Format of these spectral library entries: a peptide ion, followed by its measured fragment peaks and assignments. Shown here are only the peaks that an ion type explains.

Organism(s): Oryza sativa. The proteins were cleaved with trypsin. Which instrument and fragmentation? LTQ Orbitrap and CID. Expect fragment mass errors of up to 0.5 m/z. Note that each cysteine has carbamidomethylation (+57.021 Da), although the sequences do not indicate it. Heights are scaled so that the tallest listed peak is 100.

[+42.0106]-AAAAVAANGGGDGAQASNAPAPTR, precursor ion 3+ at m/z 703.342
256.1 7 b3
327.3 8 b4
373.2 33 y3
426.0 15 b5
506.7 8 y10 2+
541.4 100 y5
548.5 9 b14 2+
568.0 32 b7
570.8 10 y12 2+
612.5 29 y6 or b15 2+
628.2 5 y13 2+
656.8 6 y14 2+
685.3 20 y15 2+
691.9 15 b17 2+
726.2 9 y7
739.2 20 b9
770.8 36 y17 2+
775.1 46 b19-H2O 2+
784.1 63 b19 2+
796.3 19 b10
806.4 75 y18 2+
813.5 12 y8
814.5 4 y8 isotope
841.9 49 y19 2+
859.3 32 b21-H2O 2+
884.4 13 y9
891.4 48 y20 2+
926.8 8 y21 2+
1096.6 13 b14
Assignment confidence: 99%

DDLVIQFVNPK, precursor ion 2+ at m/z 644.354
244.3 11 y2
344.1 6 b3
358.2 61 y3
443.1 20 b4
538.1 3 b5-H2O
556.1 12 b5
557.2 3 b5 isotope
684.2 5 b6
732.5 10 y6
845.3 41 y7
846.2 2 y7 isotope
930.1 100 b8
944.3 7 y8
1044.2 49 b9
Assignment confidence: 99%

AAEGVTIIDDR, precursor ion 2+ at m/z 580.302
273.2 4 y2-NH3
290.4 22 y2
400.2 20 a5
405.2 37 y3
410.2 5 b5-H2O
428.1 34 b5
509.3 23 y9 2+
518.3 51 y4
529.3 11 b6
544.6 17 y10 2+
571.3 63 precursor-H2O 2+
624.3 26 b7-H2O
631.5 9 y5
732.5 100 y6
733.3 3 y6 isotope
737.4 11 b8-H2O
755.3 12 b8
831.6 3 y7
888.3 29 y8
1017.4 5 y9
Assignment confidence: 99%

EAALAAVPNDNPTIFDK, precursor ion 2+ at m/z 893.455
409.2 3 y3
438.1 2 b5-H2O
509.2 6 b6-H2O
527.4 4 b6
581.1 2 y10 2+
608.2 3 b7-H2O
626.3 31 b7
720.5 2 y6
1160.4 100 y10
1259.7 9 y11
1264.4 2 b13
1330.5 8 y12
1359.5 2 b14-H2O
1377.3 12 b14
1401.7 4 y13
1524.7 2 b15
Assignment confidence: 99%

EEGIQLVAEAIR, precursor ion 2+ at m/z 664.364
288.3 10 y2
359.2 15 y3
411.2 12 b4-H2O
412.3 1 b4-H2O isotope
429.1 6 b4
450.2 2 y8 2+
488.4 24 y4
539.1 11 b5-H2O
541.4 4 y5-H2O
559.3 100 y5
652.3 51 b6-H2O
658.4 21 y6
769.3 10 b7
771.5 41 y7
840.3 12 b8
899.5 66 y8
900.5 2 y8 isotope
969.5 7 b9
1040.4 9 b10
1069.6 8 y10
Assignment confidence: 99%